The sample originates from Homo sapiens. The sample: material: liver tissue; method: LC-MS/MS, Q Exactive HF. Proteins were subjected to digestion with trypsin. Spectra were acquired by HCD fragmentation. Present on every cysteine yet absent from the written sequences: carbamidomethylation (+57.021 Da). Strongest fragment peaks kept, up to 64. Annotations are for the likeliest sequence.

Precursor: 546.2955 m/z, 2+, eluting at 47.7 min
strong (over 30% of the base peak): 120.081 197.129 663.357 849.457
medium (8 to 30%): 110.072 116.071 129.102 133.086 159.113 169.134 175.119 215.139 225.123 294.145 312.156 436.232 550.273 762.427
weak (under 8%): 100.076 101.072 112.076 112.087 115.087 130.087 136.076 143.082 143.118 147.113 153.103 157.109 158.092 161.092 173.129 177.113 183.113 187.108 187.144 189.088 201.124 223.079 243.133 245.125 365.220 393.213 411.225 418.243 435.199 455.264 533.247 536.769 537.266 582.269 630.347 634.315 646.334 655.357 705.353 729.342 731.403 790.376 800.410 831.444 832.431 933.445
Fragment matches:
ion	m/z
y1	175.119
y4	436.232
y5	550.273
y6	663.357
y7	762.427
y8	849.457
b2	243.133
y1-H2O	157.109
y1-NH3	158.092
y5-NH3	533.247
y6-NH3	646.334
y8-H2O	831.444
y8-NH3	832.431
b2-H2O	225.123
b3-H2O	312.156
b4-H2O	411.225
a1	116.071
a2	215.139
internal VS-CO	159.113
internal VS	187.108
immonium R-NH3	112.087
immonium F	120.081
Ranked matches:
1) [+42.0106]-TVSVLNGGFR (99%)
Modified residues: acetylation on the N-terminus; Molecular formula: C48H78N14O15; Monoisotopic mass: 1090.5771 Da; Share of listed intensity explained: 57%; Cleavages seen: 6 of 9; Precursor neutral mass: 1090.576 Da